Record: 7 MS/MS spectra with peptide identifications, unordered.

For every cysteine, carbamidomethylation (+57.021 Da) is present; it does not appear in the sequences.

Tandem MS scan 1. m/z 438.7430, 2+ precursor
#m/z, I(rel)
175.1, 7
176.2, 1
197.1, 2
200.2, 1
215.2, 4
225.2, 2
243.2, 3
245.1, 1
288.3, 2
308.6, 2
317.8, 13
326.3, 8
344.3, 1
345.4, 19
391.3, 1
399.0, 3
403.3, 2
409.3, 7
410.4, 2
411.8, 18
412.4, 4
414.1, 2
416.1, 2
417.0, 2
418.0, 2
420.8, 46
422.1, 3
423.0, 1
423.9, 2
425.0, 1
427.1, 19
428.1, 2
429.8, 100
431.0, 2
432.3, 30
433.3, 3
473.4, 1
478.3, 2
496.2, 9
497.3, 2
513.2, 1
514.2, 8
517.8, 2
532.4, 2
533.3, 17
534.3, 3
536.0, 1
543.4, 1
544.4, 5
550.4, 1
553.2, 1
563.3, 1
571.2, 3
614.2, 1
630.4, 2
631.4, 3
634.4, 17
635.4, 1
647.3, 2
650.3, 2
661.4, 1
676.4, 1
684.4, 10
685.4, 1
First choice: EITTSGLR, probability 99%
Peaks accounted for: 175.1 is y1, 215.2 is a2, 243.2 is b2, 288.3 is y2, 317.8 is y6++, 326.3 is b3-H2O, 345.4 is y3, 429.8 is precursor-H2O++, 432.3 is y4, 433.3 is y4 isotope, 514.2 is b5-H2O, 532.4 is b5, 533.3 is y5, 534.3 is y5 isotope, 571.2 is b6-H2O, 634.4 is y6, 635.4 is y6 isotope, 684.4 is b7-H2O, 685.4 is b7-H2O isotope

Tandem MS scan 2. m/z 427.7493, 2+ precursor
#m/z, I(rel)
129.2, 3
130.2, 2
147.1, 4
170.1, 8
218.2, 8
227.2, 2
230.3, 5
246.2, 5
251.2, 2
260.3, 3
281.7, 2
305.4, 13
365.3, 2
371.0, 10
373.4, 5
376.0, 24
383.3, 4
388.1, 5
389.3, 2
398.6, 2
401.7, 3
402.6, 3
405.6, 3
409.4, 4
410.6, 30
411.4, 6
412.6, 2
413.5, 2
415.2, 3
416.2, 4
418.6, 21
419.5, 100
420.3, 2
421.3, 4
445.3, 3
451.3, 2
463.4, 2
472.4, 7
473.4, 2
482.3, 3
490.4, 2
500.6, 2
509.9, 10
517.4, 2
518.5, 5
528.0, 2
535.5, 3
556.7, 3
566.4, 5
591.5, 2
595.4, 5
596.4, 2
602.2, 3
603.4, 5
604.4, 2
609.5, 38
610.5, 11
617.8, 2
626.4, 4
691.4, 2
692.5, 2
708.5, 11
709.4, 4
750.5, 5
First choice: NMHVLLK, probability 99%
Peaks accounted for: 129.2 is y1-H2O, 147.1 is y1, 218.2 is a2, 246.2 is b2, 260.3 is y2, 305.4 is y5++, 371.0 is y6++, 373.4 is y3, 383.3 is b3, 418.6 is precursor-H2O++, 472.4 is y4, 473.4 is y4 isotope, 482.3 is b4, 595.4 is b5, 596.4 is b5 isotope, 609.5 is y5, 610.5 is y5 isotope, 708.5 is b6, 709.4 is b6 isotope

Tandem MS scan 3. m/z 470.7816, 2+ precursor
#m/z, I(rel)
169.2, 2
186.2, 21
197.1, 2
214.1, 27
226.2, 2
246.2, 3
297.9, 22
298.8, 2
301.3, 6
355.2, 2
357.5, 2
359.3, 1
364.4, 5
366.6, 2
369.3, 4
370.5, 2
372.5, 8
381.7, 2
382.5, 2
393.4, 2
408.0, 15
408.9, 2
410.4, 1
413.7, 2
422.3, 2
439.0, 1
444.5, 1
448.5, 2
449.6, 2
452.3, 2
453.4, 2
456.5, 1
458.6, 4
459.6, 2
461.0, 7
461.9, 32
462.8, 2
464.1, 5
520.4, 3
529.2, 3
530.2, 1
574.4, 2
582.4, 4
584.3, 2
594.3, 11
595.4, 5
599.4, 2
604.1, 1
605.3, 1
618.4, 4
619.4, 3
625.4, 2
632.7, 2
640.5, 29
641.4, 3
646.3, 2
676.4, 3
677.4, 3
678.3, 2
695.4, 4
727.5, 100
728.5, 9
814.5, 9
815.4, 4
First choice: NVSPALIAR, probability 99%
Peaks accounted for: 186.2 is a2, 214.1 is b2, 246.2 is y2, 301.3 is b3, 364.4 is y7++, 461.9 is precursor-H2O++, 582.4 is b6, 640.5 is y6, 641.4 is y6 isotope, 695.4 is b7, 727.5 is y7, 728.5 is y7 isotope

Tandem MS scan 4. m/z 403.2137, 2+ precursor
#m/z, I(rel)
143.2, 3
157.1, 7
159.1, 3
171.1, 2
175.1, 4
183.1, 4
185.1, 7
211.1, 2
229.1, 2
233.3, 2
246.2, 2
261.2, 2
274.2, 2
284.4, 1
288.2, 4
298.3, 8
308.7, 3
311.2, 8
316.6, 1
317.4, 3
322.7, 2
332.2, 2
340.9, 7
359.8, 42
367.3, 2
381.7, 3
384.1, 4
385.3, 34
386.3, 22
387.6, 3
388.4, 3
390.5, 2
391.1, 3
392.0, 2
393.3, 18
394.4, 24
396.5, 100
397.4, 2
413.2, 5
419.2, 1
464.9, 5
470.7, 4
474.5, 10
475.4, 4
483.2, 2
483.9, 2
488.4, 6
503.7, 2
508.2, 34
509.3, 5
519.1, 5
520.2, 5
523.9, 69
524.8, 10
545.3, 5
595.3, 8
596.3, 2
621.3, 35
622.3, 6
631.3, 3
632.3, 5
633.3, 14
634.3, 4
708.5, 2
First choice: SPLDFAR, probability 99%
Peaks accounted for: 175.1 is y1, 185.1 is b2, 229.1 is y2-NH3, 246.2 is y2, 298.3 is b3, 311.2 is y5++, 359.8 is y6++, 393.3 is y3, 394.4 is precursor-H2O++, 413.2 is b4, 508.2 is y4, 509.3 is y4 isotope, 621.3 is y5, 622.3 is y5 isotope, 631.3 is b6

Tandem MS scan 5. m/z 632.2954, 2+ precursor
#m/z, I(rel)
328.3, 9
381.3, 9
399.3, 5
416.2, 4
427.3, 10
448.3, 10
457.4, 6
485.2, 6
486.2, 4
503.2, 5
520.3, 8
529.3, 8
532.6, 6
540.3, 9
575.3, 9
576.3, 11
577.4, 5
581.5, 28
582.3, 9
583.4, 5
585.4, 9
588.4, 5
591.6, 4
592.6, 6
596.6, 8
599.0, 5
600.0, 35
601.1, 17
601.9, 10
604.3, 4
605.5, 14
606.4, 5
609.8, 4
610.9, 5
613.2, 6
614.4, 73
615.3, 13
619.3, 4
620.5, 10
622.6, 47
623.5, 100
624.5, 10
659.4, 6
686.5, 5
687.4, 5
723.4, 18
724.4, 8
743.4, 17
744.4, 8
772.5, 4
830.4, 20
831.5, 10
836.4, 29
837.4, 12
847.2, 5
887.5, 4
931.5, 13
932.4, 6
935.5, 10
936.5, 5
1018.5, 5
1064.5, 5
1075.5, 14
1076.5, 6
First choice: TSGSTSGTGFSFK, probability 99%
Peaks accounted for: 381.3 is y3, 503.2 is b6-H2O, 585.4 is y5, 623.5 is precursor-H2O++, 686.5 is y6, 743.4 is y7, 744.4 is y7 isotope, 830.4 is y8, 831.5 is y8 isotope, 931.5 is y9, 932.4 is y9 isotope, 1018.5 is y10, 1075.5 is y11, 1076.5 is y11 isotope

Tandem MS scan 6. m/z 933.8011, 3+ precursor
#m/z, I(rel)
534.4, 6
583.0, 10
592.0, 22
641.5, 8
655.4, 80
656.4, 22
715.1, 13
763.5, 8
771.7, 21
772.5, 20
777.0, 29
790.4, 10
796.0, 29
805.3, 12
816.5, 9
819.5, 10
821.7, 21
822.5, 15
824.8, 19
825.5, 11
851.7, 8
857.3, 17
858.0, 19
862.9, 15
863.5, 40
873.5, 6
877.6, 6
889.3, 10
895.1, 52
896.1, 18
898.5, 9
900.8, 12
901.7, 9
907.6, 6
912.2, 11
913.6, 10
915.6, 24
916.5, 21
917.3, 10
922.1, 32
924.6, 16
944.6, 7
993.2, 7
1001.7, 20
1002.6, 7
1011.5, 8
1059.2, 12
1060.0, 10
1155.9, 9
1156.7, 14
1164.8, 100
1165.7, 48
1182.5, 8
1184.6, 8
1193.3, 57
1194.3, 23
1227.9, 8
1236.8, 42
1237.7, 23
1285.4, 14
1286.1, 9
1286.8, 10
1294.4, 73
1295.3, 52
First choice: VIDSGPNDNVFVNFVDHGGPGIVAFGR, probability 99%
Peaks accounted for: 534.4 is y11++, 592.0 is y12++, 641.5 is y13++, 715.1 is y14++, 777.0 is y22+++, 796.0 is y23+++, 816.5 is y8, 821.7 is y16++, 863.5 is y25+++, 873.5 is y9, 895.1 is y17++, 944.6 is y18++, 1001.7 is y19++, 1011.5 is b10, 1059.2 is y20++, 1164.8 is y22++, 1182.5 is y12, 1193.3 is y23++, 1236.8 is y24++, 1294.4 is y25++

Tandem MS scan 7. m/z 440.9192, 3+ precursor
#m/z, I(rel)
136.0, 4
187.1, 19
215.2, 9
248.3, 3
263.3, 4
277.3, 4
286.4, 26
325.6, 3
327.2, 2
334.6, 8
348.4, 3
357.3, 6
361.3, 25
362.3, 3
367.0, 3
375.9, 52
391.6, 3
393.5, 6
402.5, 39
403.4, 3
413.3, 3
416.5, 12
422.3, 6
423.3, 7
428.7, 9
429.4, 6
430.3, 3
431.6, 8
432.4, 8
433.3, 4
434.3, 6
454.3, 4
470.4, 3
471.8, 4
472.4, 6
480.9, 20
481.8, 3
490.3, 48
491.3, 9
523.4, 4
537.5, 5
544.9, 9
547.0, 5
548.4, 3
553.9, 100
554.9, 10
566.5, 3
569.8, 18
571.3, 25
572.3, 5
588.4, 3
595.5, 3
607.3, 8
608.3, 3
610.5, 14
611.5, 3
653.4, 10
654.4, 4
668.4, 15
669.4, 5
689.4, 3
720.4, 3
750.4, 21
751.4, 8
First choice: TIKLDPYEITK, probability 99%
Peaks accounted for: 136.0 is immonium Y, 187.1 is a2, 215.2 is b2, 286.4 is b5++, 327.2 is y5++, 334.6 is b6++, 361.3 is y3, 362.3 is y3 isotope, 375.9 is y6++, 416.5 is b7++, 480.9 is b8++ or y8-H2O++, 490.3 is y4, 491.3 is y4 isotope, 544.9 is y9-H2O++, 553.9 is y9++, 571.3 is b5, 572.3 is b5 isotope, 610.5 is y10++, 653.4 is y5, 654.4 is y5 isotope, 668.4 is b6, 669.4 is b6 isotope, 750.4 is y6, 751.4 is y6 isotope

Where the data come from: This sample is of Magallana gigas origin. The peptides result from digestion with trypsin. Fragments were measured at unit resolution, so match them within 0.5 m/z.